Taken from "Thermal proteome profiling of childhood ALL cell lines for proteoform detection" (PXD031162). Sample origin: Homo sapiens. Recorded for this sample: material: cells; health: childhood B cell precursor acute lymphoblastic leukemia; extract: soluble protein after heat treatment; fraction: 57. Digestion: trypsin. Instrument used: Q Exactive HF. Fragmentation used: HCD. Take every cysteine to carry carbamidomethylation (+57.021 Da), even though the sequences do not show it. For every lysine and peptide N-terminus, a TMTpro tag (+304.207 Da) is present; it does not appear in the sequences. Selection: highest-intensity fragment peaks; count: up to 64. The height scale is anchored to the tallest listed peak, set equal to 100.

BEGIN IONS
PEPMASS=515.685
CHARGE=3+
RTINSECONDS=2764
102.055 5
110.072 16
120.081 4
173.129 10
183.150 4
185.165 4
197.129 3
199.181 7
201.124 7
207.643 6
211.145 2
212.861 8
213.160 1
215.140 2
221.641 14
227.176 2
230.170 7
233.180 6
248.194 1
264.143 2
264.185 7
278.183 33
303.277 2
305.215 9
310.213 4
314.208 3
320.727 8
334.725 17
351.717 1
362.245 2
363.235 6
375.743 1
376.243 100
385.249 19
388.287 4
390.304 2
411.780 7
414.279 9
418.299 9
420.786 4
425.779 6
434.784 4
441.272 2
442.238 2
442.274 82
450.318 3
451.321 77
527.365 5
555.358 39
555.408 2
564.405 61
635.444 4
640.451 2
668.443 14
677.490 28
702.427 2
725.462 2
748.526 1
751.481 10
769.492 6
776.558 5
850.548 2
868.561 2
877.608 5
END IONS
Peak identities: 451.321 (y1); 564.405 (y2); 677.490 (y3); 776.558 (y4); 877.608 (y5); 442.274 (b1); 221.641 (b1^2); 555.358 (b2); 278.183 (b2^2); 668.443 (b3); 334.725 (b3^2); 769.492 (b4); 385.249 (b4^2); 868.561 (b5); 434.784 (b5^2); 751.481 (b4-H2O); 376.243 (b4-H2O^2); 850.548 (b5-H2O); 425.779 (b5-H2O^2); 414.279 (a1); 527.365 (a2); 640.451 (a3); 173.129 (internal TV-CO); 185.165 (internal VL-CO); 197.129 (internal LT-H2O); 199.181 (internal LL-CO); 201.124 (internal TV); 213.160 (internal VL); 215.140 (internal LT); 227.176 (internal LL); 314.208 (internal LTV); 110.072 (immonium H); 305.215 (tag ion)
Ranked matches:
  HLLTVLLK, 0.99
Modifications: only the fixed ones; Calculated monoisotopic mass: 1544.0311 Da; Share of listed intensity explained: 84%; Cleavages seen: 7 of 7; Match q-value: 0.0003; Protein match: E3 ubiquitin-protein ligase UBR4 (UBR4, Q5T4S7); Location: 4503-4510; Precursor neutral mass: 1544.033 Da; Order not fixed by the main ion series: none